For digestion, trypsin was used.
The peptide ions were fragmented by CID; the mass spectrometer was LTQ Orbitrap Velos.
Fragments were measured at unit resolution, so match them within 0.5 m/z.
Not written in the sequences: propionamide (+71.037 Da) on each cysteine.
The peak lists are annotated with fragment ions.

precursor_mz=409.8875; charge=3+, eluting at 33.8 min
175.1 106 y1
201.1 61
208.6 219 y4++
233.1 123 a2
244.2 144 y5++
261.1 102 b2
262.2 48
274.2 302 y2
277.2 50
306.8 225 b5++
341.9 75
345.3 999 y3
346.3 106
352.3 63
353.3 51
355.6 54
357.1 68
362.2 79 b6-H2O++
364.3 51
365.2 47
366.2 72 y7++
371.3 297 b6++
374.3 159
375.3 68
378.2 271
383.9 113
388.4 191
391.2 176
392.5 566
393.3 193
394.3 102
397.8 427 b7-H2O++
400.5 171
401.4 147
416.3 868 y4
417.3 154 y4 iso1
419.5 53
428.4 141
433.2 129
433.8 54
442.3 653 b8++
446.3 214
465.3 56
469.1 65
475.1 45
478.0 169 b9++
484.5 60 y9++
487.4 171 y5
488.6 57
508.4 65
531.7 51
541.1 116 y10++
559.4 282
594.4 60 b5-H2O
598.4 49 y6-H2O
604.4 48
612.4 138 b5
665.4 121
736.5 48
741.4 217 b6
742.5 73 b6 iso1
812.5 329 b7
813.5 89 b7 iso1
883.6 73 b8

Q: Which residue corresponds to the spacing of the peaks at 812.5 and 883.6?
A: Here the gap is 71.1, a match for alanine (A) with its residue mass of 71.0.

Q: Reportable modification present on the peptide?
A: No.

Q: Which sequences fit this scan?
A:
1) FLHVDEAAAVR (secure)

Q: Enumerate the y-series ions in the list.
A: y1, y2, y3, y4, y5, y7, y9 and y10.

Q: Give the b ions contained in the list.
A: b2, b5, b6, b7, b8 and b9.

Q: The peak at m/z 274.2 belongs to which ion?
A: m/z 274.2 corresponds to y2, i.e. the last 2 residues (VR), charge 1+.